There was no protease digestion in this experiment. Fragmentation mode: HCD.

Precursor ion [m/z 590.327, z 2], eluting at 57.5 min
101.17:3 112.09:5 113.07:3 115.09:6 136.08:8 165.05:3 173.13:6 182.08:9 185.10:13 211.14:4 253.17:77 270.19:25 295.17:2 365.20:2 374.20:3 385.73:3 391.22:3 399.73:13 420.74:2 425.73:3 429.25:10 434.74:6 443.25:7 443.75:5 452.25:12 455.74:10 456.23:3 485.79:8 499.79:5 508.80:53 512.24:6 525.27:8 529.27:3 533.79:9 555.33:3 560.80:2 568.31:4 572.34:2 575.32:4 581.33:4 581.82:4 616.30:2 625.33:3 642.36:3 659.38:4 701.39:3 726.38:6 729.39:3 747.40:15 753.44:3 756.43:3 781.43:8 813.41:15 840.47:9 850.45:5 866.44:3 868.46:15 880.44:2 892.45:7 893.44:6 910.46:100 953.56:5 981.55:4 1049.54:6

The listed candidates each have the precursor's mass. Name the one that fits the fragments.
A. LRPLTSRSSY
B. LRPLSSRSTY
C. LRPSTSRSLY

LRPSTSRSLY, choice C.

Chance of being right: 0.99
Ion assignments:
y8 910.46
b2-17 253.17
b2 270.19
b8-17 868.46
y7 813.41
b7^2 399.73
y8^2 455.74
y9^2 533.79
y1 182.08
y9-17^2 525.27
imm. Y 136.08
b7-17 781.43
b8^2 443.25
y8-18 892.45
y6 726.38
y8-17 893.44
y9-17 1049.54
b8-17^2 434.74
imm. R-17 112.09
b9^2 499.79
p-17^2 581.82
b9-17 981.55
internal-PSTSR 529.27
y5 625.33
b5 555.33
b6 642.36
b7-17^2 391.22
y2 295.17
internal-PSTSRS 616.30